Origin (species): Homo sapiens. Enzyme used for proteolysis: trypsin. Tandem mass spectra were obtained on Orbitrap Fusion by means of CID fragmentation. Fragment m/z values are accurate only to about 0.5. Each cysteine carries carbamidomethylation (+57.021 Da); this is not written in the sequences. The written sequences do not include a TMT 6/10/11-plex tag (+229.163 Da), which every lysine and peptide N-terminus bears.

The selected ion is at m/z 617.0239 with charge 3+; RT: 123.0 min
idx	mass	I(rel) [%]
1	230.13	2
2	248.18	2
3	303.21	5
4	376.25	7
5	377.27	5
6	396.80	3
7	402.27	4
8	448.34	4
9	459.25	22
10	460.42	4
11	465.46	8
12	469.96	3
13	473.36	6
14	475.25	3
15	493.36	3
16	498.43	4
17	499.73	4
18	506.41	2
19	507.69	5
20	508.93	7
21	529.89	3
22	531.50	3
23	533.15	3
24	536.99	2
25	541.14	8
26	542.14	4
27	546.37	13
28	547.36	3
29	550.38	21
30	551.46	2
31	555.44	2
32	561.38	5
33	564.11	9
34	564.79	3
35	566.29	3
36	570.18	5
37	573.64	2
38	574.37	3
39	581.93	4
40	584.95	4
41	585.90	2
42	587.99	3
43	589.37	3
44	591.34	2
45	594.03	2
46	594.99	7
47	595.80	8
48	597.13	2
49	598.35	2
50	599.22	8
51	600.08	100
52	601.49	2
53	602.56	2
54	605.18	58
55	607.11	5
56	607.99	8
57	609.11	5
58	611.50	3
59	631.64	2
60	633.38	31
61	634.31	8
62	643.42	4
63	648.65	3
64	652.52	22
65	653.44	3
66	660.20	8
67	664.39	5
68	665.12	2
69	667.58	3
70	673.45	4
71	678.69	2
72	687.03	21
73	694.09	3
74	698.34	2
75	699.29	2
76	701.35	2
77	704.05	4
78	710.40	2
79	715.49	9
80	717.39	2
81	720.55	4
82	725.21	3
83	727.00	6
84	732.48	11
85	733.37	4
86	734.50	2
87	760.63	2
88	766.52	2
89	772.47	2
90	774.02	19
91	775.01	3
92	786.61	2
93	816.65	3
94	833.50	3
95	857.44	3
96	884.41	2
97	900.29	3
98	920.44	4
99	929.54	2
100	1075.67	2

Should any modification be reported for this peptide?
No modification to report.

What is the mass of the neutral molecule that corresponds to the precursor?
With 1.00728 as the proton mass, (m/z − 1.00728) × 3 = 1848.050 Da.

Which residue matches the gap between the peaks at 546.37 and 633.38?
Measured gap 87.01 versus residue mass 87.03: a match to serine (S).

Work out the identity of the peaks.
303.21 is y2+; 402.27 is y3+; 459.25 is y4+; 546.37 is y5+; 633.38 is y6+; 732.48 is y7+; 833.50 is y8+; 920.44 is y9+; 816.65 is b6+; 929.54 is b7+; 652.52 is b11++; 774.02 is b14++; 550.38 is b9-H2O++; 600.08 is b10-H2O++; 687.03 is b12-H2O++; 715.49 is y7-NH3+ or b13-H2O++; 460.42 is y4+ 13C; 547.36 is y5+ 13C; 634.31 is y6+ 13C; 733.37 is y7+ 13C

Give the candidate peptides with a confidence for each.
VLTTTALSTVSSGVQR [very strong]

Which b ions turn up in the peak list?
b6, b7, b11 and b14.

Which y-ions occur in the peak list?
y2, y3, y4, y5, y6, y7, y8 and y9.

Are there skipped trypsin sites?
It has none.

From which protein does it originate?
CLIP-associating protein 2 (CLASP2, O75122), residues 467 to 482.